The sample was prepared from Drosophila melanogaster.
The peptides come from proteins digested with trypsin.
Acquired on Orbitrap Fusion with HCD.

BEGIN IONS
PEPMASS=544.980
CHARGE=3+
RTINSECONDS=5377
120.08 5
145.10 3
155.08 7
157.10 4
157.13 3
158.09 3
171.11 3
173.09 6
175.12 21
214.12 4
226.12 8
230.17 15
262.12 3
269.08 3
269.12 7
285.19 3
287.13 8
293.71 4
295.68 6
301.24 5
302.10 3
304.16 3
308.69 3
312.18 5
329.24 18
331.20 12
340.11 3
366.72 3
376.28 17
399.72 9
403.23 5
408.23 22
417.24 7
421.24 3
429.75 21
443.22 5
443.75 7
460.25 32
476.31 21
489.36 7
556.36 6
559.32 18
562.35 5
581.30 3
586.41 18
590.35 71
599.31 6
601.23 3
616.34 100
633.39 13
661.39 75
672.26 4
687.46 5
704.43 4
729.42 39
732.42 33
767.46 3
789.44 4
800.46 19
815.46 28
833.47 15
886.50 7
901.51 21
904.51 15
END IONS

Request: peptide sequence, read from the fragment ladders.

Precursor neutral mass is 1631.918 Da (m/z 544.980, charge state 3+).

From a start of water plus a proton (19.018), the y ions read from the C-terminal end:
y1 175.12: +156.10 = R
y2 304.16: +129.04 = E
y3 403.23: +99.07 = V
y4 460.25: +57.02 = G
y5 559.32: +99.07 = V
y6 616.34: +57.02 = G
y7 729.42: +113.08 = L/I
y8 800.46: +71.04 = A
y9 901.51: +101.05 = T
Delta mass, final y ion to intact peptide (MH+): 731.42 = a gap (residues unknown)

b ladder as read from the N-terminus, with a proton (1.007) as the base:
b1 329.24: +328.23 = V with the terminal +229.16
b2 476.31: +147.07 = F
b3 590.35: +114.04 = N
b4 661.39: +71.04 = A
b5 732.42: +71.03 = A
b6 833.47: +101.05 = T
b7 904.51: +71.04 = A

Peptide: (+229.16)-VFNAATALGVGVER | calculated mass: 1631.920 Da. The mass differences alone cannot distinguish L from I.

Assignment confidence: near certain
Annotated peaks:
immonium F 120.08
int. AT-CO 145.10
int. AT-H2O 155.08
int. GV 157.10
y1-NH3 158.09
int. LG 171.11
int. AT 173.09
y1 175.12
int. GVG 214.12
intact tag 230.17
int. FN 262.12
y2-NH3 287.13
a1 301.24
y2 304.16
b1 329.24
y3 403.23
y4-NH3 443.22
y4 460.25
b2 476.31
y5 559.32
a3 562.35
b3 590.35
y6-NH3 599.31
y6 616.34
a4 633.39
b4 661.39
a5 704.43
y7 729.42
b5 732.42
y8 800.46
b6-H2O 815.46
b6 833.47
b7-H2O 886.50
y9 901.51
b7 904.51